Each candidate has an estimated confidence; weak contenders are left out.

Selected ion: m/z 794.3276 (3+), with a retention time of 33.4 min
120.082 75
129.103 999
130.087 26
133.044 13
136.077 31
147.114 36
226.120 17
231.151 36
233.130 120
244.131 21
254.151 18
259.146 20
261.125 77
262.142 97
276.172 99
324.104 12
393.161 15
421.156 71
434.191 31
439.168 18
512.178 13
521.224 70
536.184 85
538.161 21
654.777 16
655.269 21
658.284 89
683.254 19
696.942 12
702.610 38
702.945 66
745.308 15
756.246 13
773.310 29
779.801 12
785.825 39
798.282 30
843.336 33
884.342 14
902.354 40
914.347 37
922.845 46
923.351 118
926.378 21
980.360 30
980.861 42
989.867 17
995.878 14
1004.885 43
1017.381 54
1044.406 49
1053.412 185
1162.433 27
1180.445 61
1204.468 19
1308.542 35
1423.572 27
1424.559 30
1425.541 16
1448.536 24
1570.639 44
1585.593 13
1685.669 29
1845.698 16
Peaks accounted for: 147.11 (y(1)), 262.14 (y(2)), 434.19 (y(4)), 521.22 (y(5)), 658.28 (y(6)), 773.31 (y(7)), 902.35 (y(8)), 1017.38 (y(9)), 1180.45 (y(10)), 1308.54 (y(11)), 654.78 (y(11)^2), 1423.57 (y(12)), 1570.64 (y(13)), 785.83 (y(13)^2), 1685.67 (y(14)), 843.34 (y(14)^2), 1845.70 (y(15)), 923.35 (y(15)^2), 1004.89 (y(16)^2), 1053.41 (y(17)^2), 702.61 (y(17)^3), 745.31 (y(18)^3), 276.17 (b(2)), 129.10 (y(1)-H2O), 130.09 (y(1)-NH3), 244.13 (y(2)-H2O), 884.34 (y(8)-H2O), 1162.43 (y(10)-H2O), 914.35 (y(15)-H2O^2), 995.88 (y(16)-H2O^2), 1044.41 (y(17)-H2O^2), 259.15 (b(2)-NH3), 233.13 (PY-CO internal), 261.13 (PY internal), 324.10 (YC(cam) internal), 421.16 (PYC(cam) internal), 536.18 (PYC(cam)N(deam) internal), 538.16 (C(cam)N(deam)FD internal), 683.25 (PYC(cam)N(deam)F internal), 798.28 (PYC(cam)N(deam)FD internal), 120.08 (imm(F)), 133.04 (imm(C(cam))), 136.08 (imm(Y)), 702.95 (y(17)^3 13C)
Putative peptide: FKPYC(cam)N(deam)FDKYDEDHSGDDK
Assignment confidence: 99%
Alternatives: n/a
Molecular formula: C104H141N25O38S
Calculated mass: 2379.9590 Da
Error: +0.8 ppm
Bond coverage: 17 of 18
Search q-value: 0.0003

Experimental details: Proteolysis was carried out with trypsin. Fragmentation was carried out by HCD, with Orbitrap Exploris 480 as the instrument.